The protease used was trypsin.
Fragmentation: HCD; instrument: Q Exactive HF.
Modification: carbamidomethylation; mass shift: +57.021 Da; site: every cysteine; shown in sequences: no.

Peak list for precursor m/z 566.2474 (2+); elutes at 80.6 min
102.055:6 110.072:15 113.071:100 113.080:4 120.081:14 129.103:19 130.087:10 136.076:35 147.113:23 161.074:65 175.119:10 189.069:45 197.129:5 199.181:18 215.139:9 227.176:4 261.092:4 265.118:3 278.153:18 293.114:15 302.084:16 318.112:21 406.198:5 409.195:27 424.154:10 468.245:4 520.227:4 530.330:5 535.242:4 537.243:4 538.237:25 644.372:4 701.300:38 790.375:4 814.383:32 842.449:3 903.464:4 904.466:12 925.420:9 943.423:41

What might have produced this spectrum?
GMELYEMMK, very high

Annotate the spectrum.
- a2, 161.074
- b2, 189.069
- y7, 943.423
- y5, 701.300
- imm(Y), 136.076
- y6, 814.383
- y3, 409.195
- y4, 538.237
- y1, 147.113
- b3, 318.112
- y1-H2O, 129.103
- y2, 278.153
- int YE, 293.114
- y1-NH3, 130.087
- int YEM, 424.154
- y7-H2O, 925.420
- imm(E), 102.055
- int ELY, 406.198
- int ME, 261.092
- y4-H2O, 520.227
- int ELYE, 535.242
- int YE-CO, 265.118

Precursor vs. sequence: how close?
Calculation gives m/z 566.2478, hence an error of -0.7 ppm.